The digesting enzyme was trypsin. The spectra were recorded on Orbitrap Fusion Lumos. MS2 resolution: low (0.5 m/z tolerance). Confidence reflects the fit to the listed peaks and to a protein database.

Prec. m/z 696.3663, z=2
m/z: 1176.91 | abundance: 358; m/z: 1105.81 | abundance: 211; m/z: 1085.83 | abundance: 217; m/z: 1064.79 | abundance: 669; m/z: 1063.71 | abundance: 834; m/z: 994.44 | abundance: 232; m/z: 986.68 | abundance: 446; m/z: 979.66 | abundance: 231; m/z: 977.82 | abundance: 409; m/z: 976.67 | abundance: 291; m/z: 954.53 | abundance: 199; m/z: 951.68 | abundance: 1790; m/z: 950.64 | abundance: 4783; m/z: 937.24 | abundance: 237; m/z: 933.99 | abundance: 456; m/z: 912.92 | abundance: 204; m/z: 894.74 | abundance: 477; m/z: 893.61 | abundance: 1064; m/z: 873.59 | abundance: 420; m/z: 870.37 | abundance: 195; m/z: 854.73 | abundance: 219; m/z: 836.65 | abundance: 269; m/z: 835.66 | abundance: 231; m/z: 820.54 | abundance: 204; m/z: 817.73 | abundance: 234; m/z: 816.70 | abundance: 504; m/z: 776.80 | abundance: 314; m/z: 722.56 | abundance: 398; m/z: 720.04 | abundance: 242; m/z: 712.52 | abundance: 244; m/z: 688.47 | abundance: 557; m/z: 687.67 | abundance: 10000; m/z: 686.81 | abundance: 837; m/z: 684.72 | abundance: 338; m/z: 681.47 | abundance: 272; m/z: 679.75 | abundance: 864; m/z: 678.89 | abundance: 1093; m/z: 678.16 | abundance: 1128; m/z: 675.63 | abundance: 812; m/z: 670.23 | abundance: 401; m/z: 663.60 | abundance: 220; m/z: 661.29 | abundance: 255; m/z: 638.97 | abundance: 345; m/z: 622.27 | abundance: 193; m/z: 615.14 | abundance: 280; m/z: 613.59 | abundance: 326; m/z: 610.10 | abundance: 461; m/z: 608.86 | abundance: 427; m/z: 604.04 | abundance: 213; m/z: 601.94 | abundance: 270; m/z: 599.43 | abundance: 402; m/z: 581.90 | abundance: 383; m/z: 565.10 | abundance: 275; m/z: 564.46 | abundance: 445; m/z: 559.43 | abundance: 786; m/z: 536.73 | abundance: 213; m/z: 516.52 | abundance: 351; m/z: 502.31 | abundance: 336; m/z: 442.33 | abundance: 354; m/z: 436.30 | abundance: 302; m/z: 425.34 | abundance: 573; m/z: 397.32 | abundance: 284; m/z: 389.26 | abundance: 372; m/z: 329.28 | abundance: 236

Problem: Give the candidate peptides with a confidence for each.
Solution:
1) QSLIGGNYGLVDR [confident]

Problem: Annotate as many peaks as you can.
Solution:
687.67  precursor-18^2+
950.64  y9
951.68  y9 isotope
893.61  y8
1063.71  y10
559.43  y5
1064.79  y10 isotope
425.34  b4-17
894.74  y8 isotope
986.68  b10-17
873.59  b9-17
722.56  y6
389.26  y3
442.33  b4
836.65  y7
329.28  b3